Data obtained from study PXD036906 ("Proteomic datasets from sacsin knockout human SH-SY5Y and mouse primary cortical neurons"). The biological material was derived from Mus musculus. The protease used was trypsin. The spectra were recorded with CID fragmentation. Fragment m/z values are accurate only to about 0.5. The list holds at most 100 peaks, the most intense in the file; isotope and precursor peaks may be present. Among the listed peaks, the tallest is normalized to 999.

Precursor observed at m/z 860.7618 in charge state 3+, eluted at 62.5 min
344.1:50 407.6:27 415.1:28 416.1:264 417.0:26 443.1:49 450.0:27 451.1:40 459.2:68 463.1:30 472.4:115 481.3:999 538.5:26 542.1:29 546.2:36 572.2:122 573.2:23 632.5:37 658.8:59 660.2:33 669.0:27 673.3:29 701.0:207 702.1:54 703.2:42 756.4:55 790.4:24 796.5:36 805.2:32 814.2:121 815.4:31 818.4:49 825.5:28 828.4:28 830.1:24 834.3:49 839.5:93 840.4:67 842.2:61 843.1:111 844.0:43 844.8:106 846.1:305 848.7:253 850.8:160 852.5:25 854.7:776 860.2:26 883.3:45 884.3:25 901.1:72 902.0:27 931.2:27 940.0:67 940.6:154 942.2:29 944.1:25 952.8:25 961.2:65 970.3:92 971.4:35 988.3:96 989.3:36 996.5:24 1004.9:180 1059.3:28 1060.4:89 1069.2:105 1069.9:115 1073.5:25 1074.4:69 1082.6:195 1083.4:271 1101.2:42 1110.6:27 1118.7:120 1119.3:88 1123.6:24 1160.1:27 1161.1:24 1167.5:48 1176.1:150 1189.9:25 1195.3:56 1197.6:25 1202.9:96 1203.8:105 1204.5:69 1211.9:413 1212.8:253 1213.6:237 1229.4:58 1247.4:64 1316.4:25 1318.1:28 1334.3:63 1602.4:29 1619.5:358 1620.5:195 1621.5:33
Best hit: (tmt)-NVEELSSLQSSTDTSSNRPGSR
Estimated confidence: 99%
Could also be: -
Modified residues: a TMT 6/10/11-plex tag on the N-terminus; Chemical formula: C100[13C]4H175N32[15N]O43; Intensity explained: 48%; Neutral mass: 2579.264 Da
Fragment ions:
- 416.1: y4
- 481.3: y9++
- 940.6: y18++
- 1069.9: y20++
- 1118.7: y21++
- 344.1: b1
- 443.1: b2
- 701.0: b4
- 814.2: b5
- 988.3: b7
- 1229.4: b9
- 1316.4: b10
- 1619.5: b13
- 1082.6: b18++
- 1203.8: b21++
- 1060.4: y20-H2O++
- 883.3: b6-H2O
- 970.3: b7-H2O
- 415.1: a2
- 572.2: y5 or b3
- 1004.9: y19++ or b17++
- 854.7: precursor-H2O+++
- 417.0: y4 isotope
- 702.1: b4 isotope
- 815.4: b5 isotope
- 989.3: b7 isotope
- 1620.5: b13 isotope